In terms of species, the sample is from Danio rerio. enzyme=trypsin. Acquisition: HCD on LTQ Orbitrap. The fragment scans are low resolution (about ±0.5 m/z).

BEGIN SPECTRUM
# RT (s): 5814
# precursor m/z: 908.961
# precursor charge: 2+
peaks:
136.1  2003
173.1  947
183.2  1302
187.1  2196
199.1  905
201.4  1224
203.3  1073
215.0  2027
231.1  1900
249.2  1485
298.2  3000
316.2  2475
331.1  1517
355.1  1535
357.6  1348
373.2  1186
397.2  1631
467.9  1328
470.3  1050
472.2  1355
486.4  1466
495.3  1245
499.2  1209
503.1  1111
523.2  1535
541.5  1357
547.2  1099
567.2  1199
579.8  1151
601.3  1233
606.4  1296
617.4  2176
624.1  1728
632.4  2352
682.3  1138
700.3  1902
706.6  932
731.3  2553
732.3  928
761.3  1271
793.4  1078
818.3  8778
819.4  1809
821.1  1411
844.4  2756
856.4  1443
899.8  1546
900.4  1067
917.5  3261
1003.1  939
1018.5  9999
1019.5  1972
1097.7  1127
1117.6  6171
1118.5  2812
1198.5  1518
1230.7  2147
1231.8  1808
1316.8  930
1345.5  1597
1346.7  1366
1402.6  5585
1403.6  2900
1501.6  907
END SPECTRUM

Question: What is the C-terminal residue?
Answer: S = serine.

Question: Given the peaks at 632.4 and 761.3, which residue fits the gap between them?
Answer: The gap amounts to 128.9; the matching residue is glutamate (E) at residue mass 129.0.

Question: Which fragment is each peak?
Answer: 187.1 [a2], 215.0 [b2], 298.2 [b3-H2O or y3-H2O], 316.2 [y3 or b3], 397.2 [b4-H2O], 472.2 [b5 or y4], 632.4 [y5], 682.3 [b7-H2O], 700.3 [b7], 761.3 [y6], 818.3 [y7], 819.4 [y7 13C], 899.8 [p-H2O 2+], 917.5 [y8], 1018.5 [y9], 1019.5 [y9 13C], 1117.6 [y10], 1118.5 [y10 13C], 1230.7 [y11], 1231.8 [y11 13C], 1345.5 [y12 or b13], 1402.6 [y13], 1403.6 [y13 13C], 1501.6 [y14 or b14]

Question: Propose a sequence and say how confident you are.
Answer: DVTVGDIVTVGEC[+57.0215]RPLS
Assignment confidence: firm

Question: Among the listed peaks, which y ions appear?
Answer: y5, y6, y7, y8, y9, y10, y11 and y13.